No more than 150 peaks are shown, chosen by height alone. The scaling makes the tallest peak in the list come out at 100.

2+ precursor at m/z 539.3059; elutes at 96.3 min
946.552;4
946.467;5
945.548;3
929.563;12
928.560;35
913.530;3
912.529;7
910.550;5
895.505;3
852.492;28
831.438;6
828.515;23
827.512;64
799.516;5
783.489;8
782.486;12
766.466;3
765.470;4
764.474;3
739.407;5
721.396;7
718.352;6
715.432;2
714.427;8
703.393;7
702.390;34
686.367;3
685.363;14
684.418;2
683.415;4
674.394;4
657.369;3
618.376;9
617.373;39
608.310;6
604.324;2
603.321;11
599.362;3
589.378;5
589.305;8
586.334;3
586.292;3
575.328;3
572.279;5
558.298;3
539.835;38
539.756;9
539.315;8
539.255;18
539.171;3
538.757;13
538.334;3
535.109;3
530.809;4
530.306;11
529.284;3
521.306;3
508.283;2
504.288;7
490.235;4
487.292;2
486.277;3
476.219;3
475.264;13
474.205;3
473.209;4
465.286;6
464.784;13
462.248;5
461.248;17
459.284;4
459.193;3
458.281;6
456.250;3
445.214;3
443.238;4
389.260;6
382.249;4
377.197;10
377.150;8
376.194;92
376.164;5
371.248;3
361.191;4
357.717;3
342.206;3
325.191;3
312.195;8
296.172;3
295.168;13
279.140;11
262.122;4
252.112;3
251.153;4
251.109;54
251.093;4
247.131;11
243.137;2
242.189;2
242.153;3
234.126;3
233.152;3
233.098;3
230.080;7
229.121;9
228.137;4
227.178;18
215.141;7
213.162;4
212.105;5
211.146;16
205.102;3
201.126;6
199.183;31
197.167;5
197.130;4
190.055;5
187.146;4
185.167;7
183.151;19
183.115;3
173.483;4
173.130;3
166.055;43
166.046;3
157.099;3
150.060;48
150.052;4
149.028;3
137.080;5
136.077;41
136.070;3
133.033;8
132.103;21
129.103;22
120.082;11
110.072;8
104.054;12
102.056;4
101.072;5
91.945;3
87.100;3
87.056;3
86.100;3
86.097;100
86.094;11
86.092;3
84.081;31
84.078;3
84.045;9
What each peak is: 150.060 is y1+ +M, 251.109 is y2+ +T, 461.248 is y4+ +PI, 242.189 is b2+ +KL, 389.260 is b3+ +F, 504.288 is b4+ +D, 617.373 is b5+ +L, 714.427 is b6+ +P, 357.717 is b6++, 827.512 is b7+ +I, 928.560 is b8+ +T, 464.784 is b8++, 233.098 is y2-H2O+, 443.238 is y4-H2O+, 371.248 is b3-H2O+, 486.277 is b4-H2O+, 599.362 is b5-H2O+, 910.550 is b8-H2O+, 589.378 is a5+, 799.516 is a7+, 530.306 is precursor-H2O++, 312.195 is PIT internal, 376.194 is LFD internal, 84.081 is K-NH3 immonium, 86.097 is L/I immonium, 104.054 is M immonium, 120.082 is F immonium, 87.100 is L/I immonium M+1, 252.112 is y2+ M+1, 377.197 is LFD internal M+1, 462.248 is y4+ M+1, 465.286 is b8++ M+1, 530.809 is precursor-H2O++ M+1, 618.376 is b5+ M+1, 715.432 is b6+ M+1, 828.515 is b7+ M+1, 929.563 is b8+ M+1
Candidates:
1) KLFDLPITM	99%
Molecular formula: C51H84N10O13S
Error: +3.0 ppm
Explained intensity: 45%
Cleavages seen: 7 of 8
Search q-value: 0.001
Protein's organism: Homo sapiens
Measured neutral mass: 1076.597 Da

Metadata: The sample derives from Homo sapiens. The sample: run type: fraction series; strain: SK-N-MC expressing HLA-A*02:01; material: cells; health: Ewing sarcoma; treatment: interferon gamma; dose: 100 IU/mL; time: 24 h; extract: HLA class I peptides (bb7.2 immunoprecipitation); fraction: 10. The peptides were analyzed without enzymatic digestion. The instrument in this experiment was Orbitrap Fusion; ions were fragmented by HCD.